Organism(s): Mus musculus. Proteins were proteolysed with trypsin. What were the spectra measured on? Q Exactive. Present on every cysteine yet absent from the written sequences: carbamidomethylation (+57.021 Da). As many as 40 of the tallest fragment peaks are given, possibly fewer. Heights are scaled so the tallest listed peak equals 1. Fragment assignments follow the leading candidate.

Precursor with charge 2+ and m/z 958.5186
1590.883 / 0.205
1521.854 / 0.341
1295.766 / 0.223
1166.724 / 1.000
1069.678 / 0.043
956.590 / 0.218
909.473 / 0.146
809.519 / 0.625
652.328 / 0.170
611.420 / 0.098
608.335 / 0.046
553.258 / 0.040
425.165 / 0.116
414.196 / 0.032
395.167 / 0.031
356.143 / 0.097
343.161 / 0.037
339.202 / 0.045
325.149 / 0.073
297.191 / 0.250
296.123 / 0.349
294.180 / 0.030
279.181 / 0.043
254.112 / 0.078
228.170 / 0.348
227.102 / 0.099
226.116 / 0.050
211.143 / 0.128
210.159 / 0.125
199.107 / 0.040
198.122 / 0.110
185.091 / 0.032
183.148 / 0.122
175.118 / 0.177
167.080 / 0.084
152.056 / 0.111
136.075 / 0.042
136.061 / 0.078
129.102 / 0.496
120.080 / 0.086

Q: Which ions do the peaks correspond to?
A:
  120.080 immonium F
  175.118 y1
  199.107 int(PT)
  210.159 b2-H2O
  211.143 b2-NH3
  227.102 int(PE)
  228.170 b2
  297.191 b3-H3PO4
  356.143 int(PEE)
  395.167 b3
  611.420 y5
  652.328 b6-H3PO4
  809.519 y7
  956.590 y8
  1069.678 y9
  1166.724 y10
  1295.766 y11
  1521.854 y13
  1590.883 y14-H3PO4

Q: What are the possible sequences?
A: VKS[+79.9663]PEEPLFPTPLLLR
Match confidence: 99%

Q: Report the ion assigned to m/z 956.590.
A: Assignment for m/z 956.590: y8, i.e. the last 8 residues (FPTPLLLR), charge 1+.

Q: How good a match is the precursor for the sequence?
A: With a calculated m/z of 958.5183, the error comes to +0.3 ppm.